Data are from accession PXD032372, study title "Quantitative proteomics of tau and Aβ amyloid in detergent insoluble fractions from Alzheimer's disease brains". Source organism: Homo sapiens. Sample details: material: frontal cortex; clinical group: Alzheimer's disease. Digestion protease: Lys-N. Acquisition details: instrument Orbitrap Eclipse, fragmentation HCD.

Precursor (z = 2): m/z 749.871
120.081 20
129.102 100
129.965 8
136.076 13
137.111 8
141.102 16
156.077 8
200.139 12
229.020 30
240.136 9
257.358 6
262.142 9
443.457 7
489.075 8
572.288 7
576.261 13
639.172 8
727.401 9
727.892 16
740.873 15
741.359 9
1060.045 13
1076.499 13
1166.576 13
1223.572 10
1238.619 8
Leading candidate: KFFLC[Carbamidomethyl]QVAGDAKD - probable
PTMs: carbamidomethylation on C5
Formula: C67H103N17O20S
Theoretical neutral mass: 1497.7286 Da
Explained intensity: 26%
Backbone bonds with an ion: 5 of 12
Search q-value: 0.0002
Species: Homo sapiens
Order taken from the database: K1-F2, L4-V7, A8-D10, K12-D13
Peaks accounted for:
262.142,y2
576.261,y6
1076.499,y10
1223.572,y11
1166.576,b10
740.873,p-H2O++
741.359,p-NH3++
120.081,Imm-F